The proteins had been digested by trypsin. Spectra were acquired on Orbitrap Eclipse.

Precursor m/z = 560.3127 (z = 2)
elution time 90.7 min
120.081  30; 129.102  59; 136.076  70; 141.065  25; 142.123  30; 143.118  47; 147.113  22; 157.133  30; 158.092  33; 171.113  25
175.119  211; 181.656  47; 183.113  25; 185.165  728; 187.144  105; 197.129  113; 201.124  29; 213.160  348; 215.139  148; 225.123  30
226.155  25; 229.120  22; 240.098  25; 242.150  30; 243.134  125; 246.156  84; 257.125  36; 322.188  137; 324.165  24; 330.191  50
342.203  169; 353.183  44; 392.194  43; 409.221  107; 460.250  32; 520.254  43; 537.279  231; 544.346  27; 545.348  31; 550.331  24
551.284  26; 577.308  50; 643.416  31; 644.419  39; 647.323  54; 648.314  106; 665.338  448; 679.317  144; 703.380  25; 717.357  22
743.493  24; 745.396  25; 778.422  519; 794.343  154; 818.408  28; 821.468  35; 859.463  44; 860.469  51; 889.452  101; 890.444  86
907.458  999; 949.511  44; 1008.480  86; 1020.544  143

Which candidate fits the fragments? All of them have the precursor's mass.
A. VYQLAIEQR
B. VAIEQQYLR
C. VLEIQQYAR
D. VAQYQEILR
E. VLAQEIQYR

Final answer: C, VLEIQQYAR. The matched b and y ions number 2 for A, 4 for B, 10 for C, 5 for D and 4 for E.

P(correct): 99%
Interpreted peaks: y1 at 175.119, y2 at 246.156, y3 at 409.221, y4 at 537.279, y5 at 665.338, y6 at 778.422, y7 at 907.458, y8 at 1020.544, b2 at 213.160, b3 at 342.203, y1-17 at 158.092, y3-17 at 392.194, y4-17 at 520.254, y5-17 at 648.314, y7-18 at 889.452, y7-17 at 890.444, a2 at 185.165, internal LE-28 at 215.139, internal LE-18 at 225.123, internal IQ at 242.150, internal LE at 243.134, internal QQ at 257.125, immonium Y at 136.076